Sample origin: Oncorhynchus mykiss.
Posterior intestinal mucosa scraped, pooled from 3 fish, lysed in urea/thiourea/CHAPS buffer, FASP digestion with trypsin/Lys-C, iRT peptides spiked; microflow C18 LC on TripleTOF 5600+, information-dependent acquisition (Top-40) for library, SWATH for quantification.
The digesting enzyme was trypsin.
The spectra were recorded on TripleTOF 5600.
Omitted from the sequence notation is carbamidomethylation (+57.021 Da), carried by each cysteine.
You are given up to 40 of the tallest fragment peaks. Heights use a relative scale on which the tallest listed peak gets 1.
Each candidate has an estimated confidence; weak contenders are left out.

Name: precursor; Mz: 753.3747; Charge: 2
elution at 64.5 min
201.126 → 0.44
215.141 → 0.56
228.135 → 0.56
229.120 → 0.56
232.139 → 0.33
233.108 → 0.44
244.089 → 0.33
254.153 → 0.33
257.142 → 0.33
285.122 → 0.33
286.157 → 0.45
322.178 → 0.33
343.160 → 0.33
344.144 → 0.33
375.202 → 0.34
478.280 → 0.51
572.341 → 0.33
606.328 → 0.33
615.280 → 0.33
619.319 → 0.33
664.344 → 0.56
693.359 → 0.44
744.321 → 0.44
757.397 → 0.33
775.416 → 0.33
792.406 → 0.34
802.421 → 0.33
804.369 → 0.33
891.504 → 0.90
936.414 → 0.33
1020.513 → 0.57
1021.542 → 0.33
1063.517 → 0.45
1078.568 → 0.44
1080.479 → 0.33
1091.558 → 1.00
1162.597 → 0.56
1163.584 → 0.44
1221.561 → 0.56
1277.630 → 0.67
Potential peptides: {"VEDAAEVQWFVGR": "very high"}
PTMs: none | Chemical formula: C68H100N18O21 | Monoisotopic mass: 1504.7310 Da | Matched intensity: 33% | Taxon: Oncorhynchus mykiss | Residues the ladder does not order: V1-E2, E6-V7, F10-V11, G12-R13
Annotated peaks: 1091.558 y9 | 1277.630 y11 | 1020.513 y8 | 229.120 b2 | 664.344 y5 | 1162.597 y10 | 478.280 y4 | 201.126 a2 | 792.406 y6 | 232.139 y2 | 344.144 b3